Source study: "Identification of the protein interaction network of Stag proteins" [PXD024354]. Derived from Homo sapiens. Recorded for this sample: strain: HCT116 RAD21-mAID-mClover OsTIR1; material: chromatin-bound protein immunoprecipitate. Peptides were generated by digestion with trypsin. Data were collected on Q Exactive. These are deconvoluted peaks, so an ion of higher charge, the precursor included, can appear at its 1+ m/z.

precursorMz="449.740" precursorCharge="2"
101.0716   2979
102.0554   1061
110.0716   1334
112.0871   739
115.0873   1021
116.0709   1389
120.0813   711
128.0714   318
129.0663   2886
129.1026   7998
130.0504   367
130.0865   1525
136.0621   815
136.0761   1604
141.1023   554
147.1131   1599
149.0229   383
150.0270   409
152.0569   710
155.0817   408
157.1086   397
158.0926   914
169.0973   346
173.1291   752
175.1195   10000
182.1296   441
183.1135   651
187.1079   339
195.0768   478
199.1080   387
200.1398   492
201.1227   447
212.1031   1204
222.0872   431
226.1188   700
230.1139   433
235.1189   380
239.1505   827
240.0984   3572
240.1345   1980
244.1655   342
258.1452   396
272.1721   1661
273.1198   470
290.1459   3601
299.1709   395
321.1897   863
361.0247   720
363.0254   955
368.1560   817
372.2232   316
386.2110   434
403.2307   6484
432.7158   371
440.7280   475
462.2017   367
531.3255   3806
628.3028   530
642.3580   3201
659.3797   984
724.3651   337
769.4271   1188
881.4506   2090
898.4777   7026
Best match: (-17.03)-QQQKLDR, probability 0.99
Monoisotopic mass: 897.4668 Da
Matched intensity: 53%
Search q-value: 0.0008
Protein: Guanine nucleotide-binding protein-like 3 (GNL3, Q9BVP2)
Organism: Homo sapiens
Residues the ladder does not order: Q1-Q2
Fragment assignments:
101.0716   2979 <immonium Q>
102.0554   1061 <n/a>
110.0716   1334 <n/a>
112.0871   739 <immonium R-17>
115.0873   1021 <n/a>
116.0709   1389 <n/a>
120.0813   711 <n/a>
128.0714   318 <n/a>
129.0663   2886 <n/a>
129.1026   7998 <n/a>
130.0504   367 <n/a>
130.0865   1525 <n/a>
136.0621   815 <n/a>
136.0761   1604 <n/a>
141.1023   554 <n/a>
147.1131   1599 <n/a>
149.0229   383 <n/a>
150.0270   409 <n/a>
152.0569   710 <n/a>
155.0817   408 <n/a>
157.1086   397 <y1-18>
158.0926   914 <y1-17>
169.0973   346 <n/a>
173.1291   752 <n/a>
175.1195   10000 <y1>
182.1296   441 <n/a>
183.1135   651 <n/a>
187.1079   339 <n/a>
195.0768   478 <n/a>
199.1080   387 <n/a>
200.1398   492 <n/a>
201.1227   447 <n/a>
212.1031   1204 <a2>
222.0872   431 <b2-18>
226.1188   700 <n/a>
230.1139   433 <n/a>
235.1189   380 <n/a>
239.1505   827 <n/a>
240.0984   3572 <b2>
240.1345   1980 <n/a>
244.1655   342 <n/a>
258.1452   396 <n/a>
272.1721   1661 <n/a>
273.1198   470 <y2-17>
290.1459   3601 <y2>
299.1709   395 <n/a>
321.1897   863 <y5-18(2+)>
361.0247   720 <n/a>
363.0254   955 <n/a>
368.1560   817 <b3>
372.2232   316 <n/a>
386.2110   434 <n/a>
403.2307   6484 <y3>
432.7158   371 <n/a>
440.7280   475 <n/a>
462.2017   367 <n/a>
531.3255   3806 <y4>
628.3028   530 <n/a>
642.3580   3201 <y5-17>
659.3797   984 <y5>
724.3651   337 <b6>
769.4271   1188 <y6-18>
881.4506   2090 <n/a>
898.4777   7026 <p>